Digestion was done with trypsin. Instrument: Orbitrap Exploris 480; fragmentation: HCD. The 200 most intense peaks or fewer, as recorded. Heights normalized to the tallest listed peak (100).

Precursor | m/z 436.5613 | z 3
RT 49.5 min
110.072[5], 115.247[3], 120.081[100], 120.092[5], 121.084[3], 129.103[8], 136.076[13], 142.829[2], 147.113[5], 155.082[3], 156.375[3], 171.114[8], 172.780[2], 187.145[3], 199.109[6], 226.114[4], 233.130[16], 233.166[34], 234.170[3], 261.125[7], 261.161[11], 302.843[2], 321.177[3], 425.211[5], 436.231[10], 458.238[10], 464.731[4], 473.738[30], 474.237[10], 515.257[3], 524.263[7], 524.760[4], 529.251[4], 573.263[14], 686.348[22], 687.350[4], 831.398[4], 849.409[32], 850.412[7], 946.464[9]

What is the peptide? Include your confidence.
FLTPYLDHSSK, probability 0.99

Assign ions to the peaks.
120.08 imm(F), 233.17 a2, 849.41 y7, 473.74 y8^2, 686.35 y6, 233.13 int PY-28, 573.26 y5, 136.08 imm(Y), 261.16 b2, 458.24 y4, 474.24 y8^2+i, 946.46 y8, 171.11 int TP-28, 129.10 y1-18, 261.13 int PY, 524.26 y9^2, 850.41 y7+i, 199.11 int TP, 110.07 imm(H), 425.21 y7^2, 147.11 y1, 464.73 y8-18^2, 687.35 y6+i, 831.40 y7-18, 524.76 y9^2+i, 234.17 a2+i, 321.18 y3, 121.08 imm(F)+i, 515.26 y9-18^2

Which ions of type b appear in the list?
b2.

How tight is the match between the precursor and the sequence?
Using the theoretical m/z of 436.5592, one obtains an error of +4.8 ppm.